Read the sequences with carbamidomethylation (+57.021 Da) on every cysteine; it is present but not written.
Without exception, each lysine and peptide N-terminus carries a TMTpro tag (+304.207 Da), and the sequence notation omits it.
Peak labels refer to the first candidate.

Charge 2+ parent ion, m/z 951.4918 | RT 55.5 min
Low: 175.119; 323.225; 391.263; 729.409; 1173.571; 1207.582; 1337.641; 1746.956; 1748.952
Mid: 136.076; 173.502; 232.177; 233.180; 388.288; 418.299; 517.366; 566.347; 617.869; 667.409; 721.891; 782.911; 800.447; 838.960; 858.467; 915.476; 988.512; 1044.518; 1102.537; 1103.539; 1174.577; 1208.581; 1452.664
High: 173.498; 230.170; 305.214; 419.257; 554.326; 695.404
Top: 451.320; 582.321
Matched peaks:
| m/z | ion |
|---|---|
| 136.076 | immonium Y |
| 305.214 | whole tag |
| 391.263 | a1 |
| 419.257 | b1 |
| 451.320 | y1 |
| 554.326 | a2 |
| 566.347 | y2 |
| 582.321 | b2 |
| 667.409 | a3 |
| 695.404 | b3 |
| 729.409 | y3 |
| 800.447 | y4 |
| 858.467 | b4 |
| 915.476 | y5 |
| 1044.518 | y6 |
| 1102.537 | b6 |
| 1173.571 | b7 |
| 1174.577 | b7 iso1 |
| 1207.582 | y7 |
Top hit: NYIYEDAYDK
Probability correct: 99%
Close rivals: none found
Modified residues: only the fixed ones | Precursor error: -0.7 ppm | Explained intensity: 60% | Cleavages seen: 9 of 9 | Order taken from the database: none

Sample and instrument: Source species: Rattus norvegicus. Conditions of this sample: material: whole brain. Proteins were digested with trypsin. MS instrument: Orbitrap Fusion | fragmentation: HCD.